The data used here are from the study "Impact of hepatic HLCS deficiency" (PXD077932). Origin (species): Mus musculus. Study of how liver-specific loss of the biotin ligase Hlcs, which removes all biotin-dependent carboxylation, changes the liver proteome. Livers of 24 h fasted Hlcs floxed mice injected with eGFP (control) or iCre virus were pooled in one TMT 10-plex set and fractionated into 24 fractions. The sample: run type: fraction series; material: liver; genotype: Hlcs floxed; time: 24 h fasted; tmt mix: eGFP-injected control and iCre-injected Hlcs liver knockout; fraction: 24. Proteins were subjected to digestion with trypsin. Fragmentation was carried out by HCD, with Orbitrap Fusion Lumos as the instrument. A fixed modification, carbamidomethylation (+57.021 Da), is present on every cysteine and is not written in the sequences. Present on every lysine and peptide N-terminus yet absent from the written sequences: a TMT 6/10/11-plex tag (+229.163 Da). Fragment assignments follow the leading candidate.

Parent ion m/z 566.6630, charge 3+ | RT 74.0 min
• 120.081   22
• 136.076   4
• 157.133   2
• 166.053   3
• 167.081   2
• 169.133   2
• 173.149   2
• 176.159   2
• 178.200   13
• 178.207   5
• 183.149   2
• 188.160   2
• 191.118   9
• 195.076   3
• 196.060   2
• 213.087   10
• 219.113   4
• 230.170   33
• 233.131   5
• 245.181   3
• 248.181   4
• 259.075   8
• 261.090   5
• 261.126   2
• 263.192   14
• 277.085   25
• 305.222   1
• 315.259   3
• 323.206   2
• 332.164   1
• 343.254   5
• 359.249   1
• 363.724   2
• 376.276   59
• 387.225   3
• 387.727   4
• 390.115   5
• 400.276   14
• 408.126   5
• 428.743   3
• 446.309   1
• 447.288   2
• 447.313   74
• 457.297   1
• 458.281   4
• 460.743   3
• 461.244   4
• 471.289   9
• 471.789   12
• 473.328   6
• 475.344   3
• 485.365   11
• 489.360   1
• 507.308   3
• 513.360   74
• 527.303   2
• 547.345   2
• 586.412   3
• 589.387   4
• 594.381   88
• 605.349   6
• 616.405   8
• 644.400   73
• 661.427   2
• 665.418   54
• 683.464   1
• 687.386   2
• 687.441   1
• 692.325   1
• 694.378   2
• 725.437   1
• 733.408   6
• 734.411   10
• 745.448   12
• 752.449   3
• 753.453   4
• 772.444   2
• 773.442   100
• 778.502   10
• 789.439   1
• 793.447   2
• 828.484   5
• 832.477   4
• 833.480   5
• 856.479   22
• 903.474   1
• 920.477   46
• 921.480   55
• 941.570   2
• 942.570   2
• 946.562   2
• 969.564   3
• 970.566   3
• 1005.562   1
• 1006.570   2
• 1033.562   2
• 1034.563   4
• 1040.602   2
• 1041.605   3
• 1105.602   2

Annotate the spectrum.
120.081,imm(F)
191.118,AF-CO internal
219.113,AF internal
230.170,intact tag
233.131,M(+15.99)I-CO internal
259.075,EM(+15.99)-H2O internal
261.090,ME internal
261.126,M(+15.99)I internal
277.085,EM(+15.99) internal
315.259,a1+
332.164,M(+15.99)IA internal
343.254,b1+
359.249,y1-NH3+
376.276,y1+
390.115,MEM(+15.99)-H2O internal
400.276,b2+
408.126,MEM(+15.99) internal
447.313,y2+
485.365,a3+
513.360,b3+
594.381,y3+
616.405,a4+
644.400,b4+
665.418,y4+
745.448,a5+
773.442,b5+
778.502,y5+
856.479,b6-CH4SO+
920.477,b6+
969.564,b7-CH4SO+
970.566,b7-CH4SO+ isotope
1005.562,a7+
1006.570,a7+ isotope
1033.562,b7+
1040.602,b8-CH4SO+

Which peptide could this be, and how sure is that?
LGLMEM(+15.99)IAFAK
Assignment confidence: 99%